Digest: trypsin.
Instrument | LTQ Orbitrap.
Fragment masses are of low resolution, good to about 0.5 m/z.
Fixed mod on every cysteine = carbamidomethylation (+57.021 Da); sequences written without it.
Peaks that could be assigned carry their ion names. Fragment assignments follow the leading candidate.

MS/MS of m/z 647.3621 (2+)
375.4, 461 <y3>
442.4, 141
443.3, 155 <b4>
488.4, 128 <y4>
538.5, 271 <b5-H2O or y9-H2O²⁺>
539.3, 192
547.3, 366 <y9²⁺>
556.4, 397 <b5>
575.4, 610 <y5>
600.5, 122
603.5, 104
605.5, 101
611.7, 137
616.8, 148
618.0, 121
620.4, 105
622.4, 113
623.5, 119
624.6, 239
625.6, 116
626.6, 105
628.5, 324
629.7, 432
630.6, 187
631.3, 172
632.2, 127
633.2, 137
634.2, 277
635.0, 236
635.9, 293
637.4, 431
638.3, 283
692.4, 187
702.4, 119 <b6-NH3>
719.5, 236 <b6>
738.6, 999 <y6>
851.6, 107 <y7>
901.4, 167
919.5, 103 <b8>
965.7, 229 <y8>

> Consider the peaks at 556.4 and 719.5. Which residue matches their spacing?
The peaks are 163.1 apart, matching tyrosine (Y) with residue mass 163.1.

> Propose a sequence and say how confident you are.
SLQNLYSISLR 99%

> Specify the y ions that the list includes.
y3, y4, y5, y6, y7, y8 and y9.

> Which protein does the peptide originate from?
GID complex subunit 8 (GID8, P40208), residues 273 to 283.

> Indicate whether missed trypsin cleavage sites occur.
The peptide contains none.